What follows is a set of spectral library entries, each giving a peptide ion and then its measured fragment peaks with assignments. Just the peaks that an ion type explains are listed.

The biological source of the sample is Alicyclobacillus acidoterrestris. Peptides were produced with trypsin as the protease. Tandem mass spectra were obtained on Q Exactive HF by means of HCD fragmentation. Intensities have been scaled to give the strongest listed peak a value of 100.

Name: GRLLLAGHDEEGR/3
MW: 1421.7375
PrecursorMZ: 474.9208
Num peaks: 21
110.071 93 Imm-H
158.092 9 y1-NH3
175.119 29 y1
197.103 10 b2-NH3
232.140 19 y2
361.183 15 y3
371.659 46 y6^2
400.169 9 y7^2
440.298 21 b4
467.266 11 b9^2
468.917 11 precursor-H2O^3
490.224 33 y4
553.382 26 b5
596.424 12 a6
605.253 100 y5
624.420 24 b6
653.445 23 a7
681.441 88 b7
742.311 11 y6
799.335 16 y7
870.368 14 y8
Confidence: high

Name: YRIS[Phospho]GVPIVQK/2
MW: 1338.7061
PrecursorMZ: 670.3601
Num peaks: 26
129.102 21 y1-H2O
130.086 11 y1-NH3
136.076 22 Imm-Y
147.113 20 y1
228.134 10 int VQ
257.161 20 y2-H2O
258.144 42 y2-NH3
275.171 22 y2
303.145 9 b2-NH3
320.171 7 b2
374.240 16 y3
378.213 20 b7-H3PO4^2
502.277 19 b4-H3PO4
584.376 23 y5
621.372 100 precursor-H3PO4^2
658.369 26 b6-H3PO4
728.350 14 a6
756.342 49 b6
868.503 35 b8-H3PO4
938.487 9 a8
966.481 42 b8
967.573 44 b9-H3PO4
1037.551 12 a9
1065.548 24 b9
1095.629 17 b10-H3PO4
1193.605 9 b10
Confidence: high

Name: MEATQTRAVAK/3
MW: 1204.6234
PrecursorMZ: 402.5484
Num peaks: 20
104.053 100 Imm-M
129.102 86 y1-H2O
130.086 84 y1-NH3
145.097 24 int AT-CO
147.113 90 y1
155.081 26 int AT-H2O
173.092 62 int AT
200.140 17 y2-H2O
218.150 70 y2
233.095 95 a2
261.090 39 b2
387.235 24 y7^2
437.758 47 y8^2
473.276 51 y9^2
528.794 22 y10-H2O^2
537.797 21 y10^2
645.406 66 y6
756.435 26 y7-NH3
773.464 79 y7
874.510 62 y8
Confidence: high

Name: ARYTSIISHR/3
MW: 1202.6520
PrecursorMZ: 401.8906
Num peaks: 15
110.071 11 Imm-H
136.075 8 Imm-Y
158.092 8 y1-NH3
175.119 100 y1
211.119 12 b2-NH3
312.177 8 y2
399.209 80 y3
492.257 9 b4
512.293 56 y4
551.293 28 a5
561.278 19 b5-H2O
579.288 50 b5
625.378 9 y5
664.378 44 a6
692.373 28 b6
Confidence: high

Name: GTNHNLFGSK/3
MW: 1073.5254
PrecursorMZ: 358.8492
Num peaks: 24
110.071 50 Imm-H
120.081 100 Imm-F
129.102 58 y1-H2O
130.086 44 y1-NH3
131.081 19 a2
147.113 54 y1
159.076 9 b2
205.097 8 int FG
216.134 16 y2-H2O
224.114 9 int NH-CO
234.145 35 y2
252.109 45 int NH
273.155 11 y3-H2O
291.166 75 y3
353.157 6 int TNH
366.152 11 int NHN
382.183 9 a4
392.168 6 b4-H2O
410.178 7 b4
438.234 42 y4
467.199 6 int TNHN
507.195 16 b5-NH3
524.221 20 b5
665.361 12 y6
Confidence: high